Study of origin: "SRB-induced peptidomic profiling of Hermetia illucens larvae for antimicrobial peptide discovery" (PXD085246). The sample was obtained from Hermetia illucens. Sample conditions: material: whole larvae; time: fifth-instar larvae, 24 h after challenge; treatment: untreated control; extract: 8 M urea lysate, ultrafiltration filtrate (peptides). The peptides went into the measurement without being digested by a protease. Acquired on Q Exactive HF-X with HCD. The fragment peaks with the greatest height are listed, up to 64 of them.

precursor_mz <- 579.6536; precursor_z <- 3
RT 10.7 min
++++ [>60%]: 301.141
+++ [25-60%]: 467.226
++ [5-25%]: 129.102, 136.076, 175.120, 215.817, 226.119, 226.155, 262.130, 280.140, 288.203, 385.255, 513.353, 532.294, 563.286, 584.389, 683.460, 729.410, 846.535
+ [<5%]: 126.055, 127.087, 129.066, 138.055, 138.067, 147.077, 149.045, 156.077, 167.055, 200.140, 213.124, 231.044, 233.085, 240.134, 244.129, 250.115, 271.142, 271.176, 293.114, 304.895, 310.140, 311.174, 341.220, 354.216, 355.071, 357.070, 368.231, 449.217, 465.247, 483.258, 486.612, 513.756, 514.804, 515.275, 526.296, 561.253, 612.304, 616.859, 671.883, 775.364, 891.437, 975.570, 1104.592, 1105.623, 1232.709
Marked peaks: 136.076 [Imm-Y] | 175.120 [y1] | 262.130 [b3-H2O] | 271.176 [y2-NH3] | 280.140 [b3] | 288.203 [y2] | 354.216 [PQK internal] | 368.231 [y3-NH3] | 385.255 [y3] | 483.258 [PQKE internal] | 486.612 [y12^3] | 513.353 [y4] | 532.294 [y13^3] | 584.389 [y5] | 612.304 [PQKEE internal] | 616.859 [y10^2] | 671.883 [y11-H2O^2] | 683.460 [y6] | 729.410 [y12^2] | 775.364 [PQKEEY internal] | 846.535 [y7] | 891.437 [b8] | 975.570 [y8] | 1104.592 [y9] | 1232.709 [y10]
Best hit: AAHPQKEEYVAKPLR
Est. probability: 99%
Competing matches: -
Mods: none | Formula: C78H125N23O22 | Calculated monoisotopic mass: 1735.9370 Da | Precursor error: +1.2 ppm | Intensity explained: 37% | Organism: Hermetia illucens | Measured neutral mass: 1735.939 Da